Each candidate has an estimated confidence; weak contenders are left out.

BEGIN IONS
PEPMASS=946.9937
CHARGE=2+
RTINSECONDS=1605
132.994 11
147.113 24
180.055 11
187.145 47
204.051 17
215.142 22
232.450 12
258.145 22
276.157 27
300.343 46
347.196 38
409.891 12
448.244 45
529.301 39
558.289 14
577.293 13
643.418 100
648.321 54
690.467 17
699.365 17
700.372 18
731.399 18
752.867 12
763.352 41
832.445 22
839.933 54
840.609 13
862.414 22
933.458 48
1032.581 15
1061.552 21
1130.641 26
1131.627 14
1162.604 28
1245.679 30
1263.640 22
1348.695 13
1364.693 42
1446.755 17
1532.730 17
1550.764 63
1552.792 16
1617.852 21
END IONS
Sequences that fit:
- TLKGETTTKAVDAETAEK (99%)
Elemental formula: C79H137N21O32; Calculated monoisotopic mass: 1891.9739 Da; Error: -0.5 ppm; Share of listed intensity explained: 67%; Protein: Immunoglobulin G-binding protein G (spg, P06654); Protein positions: 307-324; Species: Streptococcus sp.
Annotated peaks:
- 147.113: y(1)
- 187.145: a(2)
- 215.142: b(2)
- 258.145: y(2)-H2O
- 276.157: y(2)
- 347.196: y(3)
- 448.244: y(4)
- 529.301: b(5)
- 577.293: y(5)
- 648.321: y(6)
- 731.399: b(7)
- 763.352: y(7)
- 832.445: b(8)
- 839.933: y(16)²⁺
- 862.414: y(8)
- 933.458: y(9)
- 1061.552: y(10)
- 1130.641: b(11)
- 1162.604: y(11)
- 1245.679: b(12)
- 1263.640: y(12)
- 1364.693: y(13)
- 1550.764: y(15)
- 1617.852: b(16)

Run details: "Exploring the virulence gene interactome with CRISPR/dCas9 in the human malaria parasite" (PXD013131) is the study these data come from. The sample originates from Plasmodium falciparum 3D7. Digestion was done with trypsin. Run on Q Exactive HF-X, fragmented with HCD.